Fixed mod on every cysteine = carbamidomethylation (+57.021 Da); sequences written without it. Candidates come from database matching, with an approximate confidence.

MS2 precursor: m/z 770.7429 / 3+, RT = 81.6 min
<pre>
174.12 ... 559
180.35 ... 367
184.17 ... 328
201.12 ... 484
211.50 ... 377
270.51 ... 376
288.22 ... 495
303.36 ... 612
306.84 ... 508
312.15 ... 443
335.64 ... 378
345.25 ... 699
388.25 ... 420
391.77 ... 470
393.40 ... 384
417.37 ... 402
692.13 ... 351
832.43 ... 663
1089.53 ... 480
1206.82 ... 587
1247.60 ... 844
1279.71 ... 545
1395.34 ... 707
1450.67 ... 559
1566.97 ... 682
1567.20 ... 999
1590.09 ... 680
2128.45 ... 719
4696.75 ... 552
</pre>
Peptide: SLGNAIDPVDVINGISLEDLQK, probability 60%
Measured neutral mass: 2309.207 Da
Peak annotations:
* 832.43 = y7
* 201.12 = b2
* 388.25 = y3

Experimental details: The sample is from Schistosoma mansoni. Experimental condition: material: esophageal fragment of adult worm; time: adult, 45 days after mouse infection. Digested with trypsin. Instrument used: Q Exactive HF.